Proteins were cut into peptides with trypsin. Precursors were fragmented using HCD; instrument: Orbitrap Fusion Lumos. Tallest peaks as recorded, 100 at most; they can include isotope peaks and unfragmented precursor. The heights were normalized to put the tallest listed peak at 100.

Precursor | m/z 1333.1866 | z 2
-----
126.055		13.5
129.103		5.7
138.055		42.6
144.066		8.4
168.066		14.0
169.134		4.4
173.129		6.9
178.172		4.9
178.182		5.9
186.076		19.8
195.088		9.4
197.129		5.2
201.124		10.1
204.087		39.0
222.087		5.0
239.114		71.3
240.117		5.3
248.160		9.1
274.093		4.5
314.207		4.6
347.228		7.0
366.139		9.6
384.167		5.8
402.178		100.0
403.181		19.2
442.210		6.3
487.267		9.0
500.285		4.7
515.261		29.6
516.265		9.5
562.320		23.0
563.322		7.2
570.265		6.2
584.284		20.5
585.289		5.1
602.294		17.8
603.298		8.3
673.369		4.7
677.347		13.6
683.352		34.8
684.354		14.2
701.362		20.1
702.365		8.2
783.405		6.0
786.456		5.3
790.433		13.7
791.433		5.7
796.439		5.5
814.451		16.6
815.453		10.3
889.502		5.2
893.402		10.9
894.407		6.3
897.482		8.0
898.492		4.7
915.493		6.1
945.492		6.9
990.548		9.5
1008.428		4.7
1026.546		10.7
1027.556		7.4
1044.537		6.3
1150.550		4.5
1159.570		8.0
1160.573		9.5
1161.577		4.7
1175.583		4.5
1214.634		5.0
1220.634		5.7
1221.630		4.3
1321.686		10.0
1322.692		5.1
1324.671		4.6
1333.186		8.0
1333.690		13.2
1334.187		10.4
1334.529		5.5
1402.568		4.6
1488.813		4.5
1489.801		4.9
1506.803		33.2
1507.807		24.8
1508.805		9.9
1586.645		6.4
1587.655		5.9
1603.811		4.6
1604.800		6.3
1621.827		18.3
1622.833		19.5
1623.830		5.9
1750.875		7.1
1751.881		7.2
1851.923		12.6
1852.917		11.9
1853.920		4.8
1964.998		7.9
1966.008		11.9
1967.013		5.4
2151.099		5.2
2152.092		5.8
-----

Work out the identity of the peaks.
y2+ (248.160), y3+ (347.228), y5+ (562.320), y6+ (677.347), y7+ (790.433), y8+ (889.502), y9+ (990.548), y11+ (1220.634), y12+ (1321.686), y14+ (1506.803), y15+ (1621.827), y16+ (1750.875), y17+ (1851.923), y18+ (1964.998), y20+ (2151.099), b2+ (239.114), b3+ (402.178), b4+ (515.261), b5+ (602.294), b6+ (701.362), b7+ (814.451), b8+ (915.493), b9+ (1044.537), b10+ (1159.570), y1-H2O+ (129.103), y15-H2O+ (1603.811), y15-NH3+ (1604.800), b3-H2O+ (384.167), b5-H2O+ (584.284), b6-H2O+ (683.352), b7-H2O+ (796.439), b8-H2O+ (897.482), a4+ (487.267), a6+ (673.369), a7+ (786.456), parent-NH3++ (1324.671), parent++ (1333.186), internal-IS-CO (173.129), internal-IS (201.124), internal-VLT (314.207), b2+ isotope (240.117), b3+ isotope (403.181), b4+ isotope (516.265), y5+ isotope (563.322), b5-H2O+ isotope (585.289), b5+ isotope (603.298), b6-H2O+ isotope (684.354), b6+ isotope (702.365), y7+ isotope (791.433), b7+ isotope (815.453), b8-H2O+ isotope (898.492), b10+ isotope (1160.573), b10+ 2nd isotope (1161.577), y11+ isotope (1221.630), y12+ isotope (1322.692), parent++ isotope (1333.690), parent++ 2nd isotope (1334.187), y14+ isotope (1507.807), y14+ 2nd isotope (1508.805), y15+ isotope (1622.833), y15+ 2nd isotope (1623.830), y16+ isotope (1751.881), y17+ isotope (1852.917), y17+ 2nd isotope (1853.920), y18+ isotope (1966.008), y18+ 2nd isotope (1967.013), y20+ isotope (2152.092)

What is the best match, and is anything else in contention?
1) THYISVLTEN[Deamidated]GKTTETVLDSQVTK (99%)